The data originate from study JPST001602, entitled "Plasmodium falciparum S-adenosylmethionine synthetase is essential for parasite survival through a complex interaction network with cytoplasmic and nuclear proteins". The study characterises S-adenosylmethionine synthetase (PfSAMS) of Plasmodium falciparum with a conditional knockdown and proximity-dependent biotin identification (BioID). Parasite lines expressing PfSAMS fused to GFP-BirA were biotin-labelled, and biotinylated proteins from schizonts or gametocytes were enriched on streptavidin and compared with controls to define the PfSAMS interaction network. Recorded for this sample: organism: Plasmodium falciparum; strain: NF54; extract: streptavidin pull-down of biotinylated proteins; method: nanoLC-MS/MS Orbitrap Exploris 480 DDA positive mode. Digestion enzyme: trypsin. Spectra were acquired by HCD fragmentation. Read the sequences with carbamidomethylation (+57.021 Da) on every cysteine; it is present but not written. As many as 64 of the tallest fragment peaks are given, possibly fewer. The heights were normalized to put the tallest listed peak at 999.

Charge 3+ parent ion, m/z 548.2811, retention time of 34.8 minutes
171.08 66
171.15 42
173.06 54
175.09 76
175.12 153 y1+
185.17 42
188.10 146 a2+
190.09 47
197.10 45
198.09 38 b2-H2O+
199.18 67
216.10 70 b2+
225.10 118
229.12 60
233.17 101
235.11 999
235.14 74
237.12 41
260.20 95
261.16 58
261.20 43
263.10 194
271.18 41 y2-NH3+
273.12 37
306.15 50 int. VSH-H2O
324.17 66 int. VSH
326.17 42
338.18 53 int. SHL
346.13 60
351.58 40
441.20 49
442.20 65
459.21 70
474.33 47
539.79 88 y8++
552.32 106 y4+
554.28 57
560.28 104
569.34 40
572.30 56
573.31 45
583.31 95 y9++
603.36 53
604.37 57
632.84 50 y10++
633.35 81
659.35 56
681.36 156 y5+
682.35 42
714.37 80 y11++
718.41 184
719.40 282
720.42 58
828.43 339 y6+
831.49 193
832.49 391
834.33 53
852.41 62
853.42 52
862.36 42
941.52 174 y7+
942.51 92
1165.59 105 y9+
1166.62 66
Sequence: NTYVSHLFETYLR [secure, 99%]
Calculated monoisotopic mass: 1641.8151 Da
Share of listed intensity explained: 28%
Backbone bonds with an ion: 9 of 12
Measured neutral mass: 1641.821 Da
Residues whose order the peaks leave open: N1-T2, T10-L12